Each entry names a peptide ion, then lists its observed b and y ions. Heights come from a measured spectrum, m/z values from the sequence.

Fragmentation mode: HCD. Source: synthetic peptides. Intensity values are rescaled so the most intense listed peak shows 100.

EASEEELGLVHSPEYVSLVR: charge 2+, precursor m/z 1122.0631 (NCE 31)
175.1190 24 y1
474.3035 9 y4
546.2042 15 b5
675.2468 15 b6
845.3523 15 b8
849.4647 9 y15++
958.4364 8 b9
962.5306 57 y8
1049.5626 70 y9
1186.6215 100 y10
1194.5637 14 b11
1281.5957 10 b12
1285.6899 52 y11
1398.7739 10 y12
1455.7954 45 y13

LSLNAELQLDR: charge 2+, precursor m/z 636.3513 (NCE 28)
175.1190 15 y1
201.1234 39 b2
290.1459 14 y2
314.2074 3 b3
322.6899 1 y5++
387.2112 1 y6++
403.2299 23 y3
422.7298 1 y7++
479.7513 6 y8++
499.2875 9 b5
531.2885 39 y4
536.2933 23 y9++
579.8093 5 y10++
628.3301 10 b6
644.3726 67 y5
741.4141 2 b7
773.4152 76 y6
844.4523 77 y7
869.4727 2 b8
958.4952 100 y8
982.5568 1 b9
1071.5793 33 y9
1097.5837 1 b10
1158.6113 25 y10

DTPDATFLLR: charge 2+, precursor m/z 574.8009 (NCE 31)
175.1190 9 y1
217.0819 11 b2
288.2030 15 y2
401.2871 5 y3
466.7636 100 y8++
500.1987 1 b5
517.2875 1 y9++
548.3555 15 y4
649.4032 24 y5
720.4403 34 y6
835.4672 36 y7
932.5200 43 y8

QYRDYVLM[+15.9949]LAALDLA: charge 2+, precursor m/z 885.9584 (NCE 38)
203.1390 28 y2
469.7402 47 b7++
543.2579 100 b8++
563.2573 16 b4
599.7999 11 b9++
726.3206 16 b5
825.3890 76 b6
938.4730 71 b7
1085.5084 57 b8
1340.6667 10 b11

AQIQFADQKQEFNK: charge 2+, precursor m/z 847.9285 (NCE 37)
147.1128 8 y1
200.1030 100 b2
261.1557 12 y2
313.1870 20 b3
408.2242 9 y3
441.2456 2 b4
537.2667 9 y4
644.3200 2 b11++
665.3253 10 y5
793.4203 8 y6
921.4789 9 y7
1036.5059 8 y8
1107.5430 14 y9
1254.6113 13 y10

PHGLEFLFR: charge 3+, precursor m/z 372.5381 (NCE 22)
161.5973 2 y2++
175.1190 8 y1
203.1159 1 b4++
218.1394 12 y3++
235.1190 12 b2
267.6372 16 b5++
291.6736 15 y4++
292.1404 8 b3
322.1874 100 y2
341.1714 7 b6++
397.7134 1 b7++
405.2245 21 b4
435.2714 74 y3
509.7771 1 y8++
534.2671 49 b5
582.3398 40 y4
681.3355 39 b6
711.3824 2 y5
794.4196 1 b7

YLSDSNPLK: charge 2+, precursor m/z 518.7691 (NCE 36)
147.1128 48 y1
260.1969 11 y2
277.1547 14 b2
357.2496 87 y3
471.2926 3 y4
558.3246 30 y5
673.3515 9 y6
760.3835 100 y7
873.4677 23 y8

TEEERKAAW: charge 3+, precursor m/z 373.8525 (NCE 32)
159.0936 100 immonium W
205.0972 89 y1
231.0975 25 b2
276.1343 28 y2
316.1874 10 y5++
380.7086 9 y6++
445.2299 17 y7++
475.2664 5 y4
509.7513 26 y8++
760.4100 23 y6
889.4526 9 y7

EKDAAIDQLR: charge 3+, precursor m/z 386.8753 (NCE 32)
175.1190 51 y1
187.0895 1 b3++
258.1448 9 b2
266.1479 3 y4++
288.2030 30 y2
322.6899 1 y5++
358.2085 1 y6++
373.1718 4 b3
416.2616 50 y3
444.2089 4 b4
451.2405 2 y8++
515.2460 12 b5
531.2885 100 y4
628.3301 1 b6
644.3726 12 y5
743.3570 1 b7
786.4468 1 y7
901.4738 1 y8

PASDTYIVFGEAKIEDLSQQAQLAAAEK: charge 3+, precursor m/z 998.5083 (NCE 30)
147.1128 22 y1
169.0972 19 b2
256.1292 62 b3
276.1554 30 y2
347.1925 60 y3
371.1561 100 b4
418.2296 86 y4
472.2038 73 b5
489.2667 80 y5
602.3508 53 y6
635.2672 79 b6
730.4094 28 y7
748.3512 63 b7
801.4465 65 y8
811.4091 15 b15++
847.4196 46 b8
868.9225 11 b16++
871.9678 15 y16++
907.4863 23 y17++
929.5051 54 y9
994.4880 13 b9
1000.5184 33 y19++
1051.5095 7 b10
1057.5636 30 y10
1074.0526 47 y20++
1123.5868 49 y21++
1132.5577 7 b21++
1144.5957 62 y11
1196.5870 6 b22++
1251.5892 11 b12
1257.6797 34 y12
1261.6605 20 y23++
1312.1843 13 y24++
1369.6978 11 y25++
1372.7067 26 y13
1379.6842 8 b13
1501.7493 36 y14
1614.8334 16 y15